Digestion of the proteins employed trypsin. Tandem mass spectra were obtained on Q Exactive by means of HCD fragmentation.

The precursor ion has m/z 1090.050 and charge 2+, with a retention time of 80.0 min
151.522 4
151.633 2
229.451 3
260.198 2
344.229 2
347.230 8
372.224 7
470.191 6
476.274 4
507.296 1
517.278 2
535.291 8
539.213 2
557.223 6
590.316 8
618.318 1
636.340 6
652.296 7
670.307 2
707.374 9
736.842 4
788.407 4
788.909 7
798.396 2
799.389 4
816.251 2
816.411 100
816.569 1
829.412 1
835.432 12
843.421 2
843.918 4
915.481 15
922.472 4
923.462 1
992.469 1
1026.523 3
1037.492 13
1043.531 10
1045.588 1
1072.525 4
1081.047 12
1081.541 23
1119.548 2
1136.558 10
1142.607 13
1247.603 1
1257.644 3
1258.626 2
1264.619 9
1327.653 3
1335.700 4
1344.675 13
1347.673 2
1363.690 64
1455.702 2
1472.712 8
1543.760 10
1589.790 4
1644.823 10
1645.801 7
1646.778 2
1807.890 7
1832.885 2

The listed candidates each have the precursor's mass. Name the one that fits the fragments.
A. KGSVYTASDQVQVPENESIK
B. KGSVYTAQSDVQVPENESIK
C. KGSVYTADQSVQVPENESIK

Candidate B, KGSVYTAQSDVQVPENESIK. Totals of matched b and y ions: 22 for A, 26 for B and 22 for C.

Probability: 0.99
Peak labels:
260.198	y2
344.229	a4
347.230	y3
372.224	b4
470.191	internal-PENE
476.274	y4
507.296	a5
517.278	b5-18
535.291	b5
557.223	internal-PENES
590.316	y5
618.318	b6-18
636.340	b6
670.307	internal-PENESI
707.374	b7
798.396	y7-18
799.389	y7-17
816.411	y7
835.432	b8
843.421	b16-18^2+
843.918	b16-17^2+
915.481	y8
922.472	b9
1026.523	y9-17
1037.492	b10
1043.531	y9
1081.047	prec-18^2+
1081.541	prec-17^2+
1119.548	b11-17
1136.558	b11
1142.607	y10
1247.603	b12-17
1257.644	y11
1264.619	b12
1327.653	y12-17
1335.700	a13
1344.675	y12
1363.690	b13
1455.702	y13-17
1472.712	y13
1543.760	y14
1589.790	b15
1644.823	y15
1807.890	y16
1832.885	b17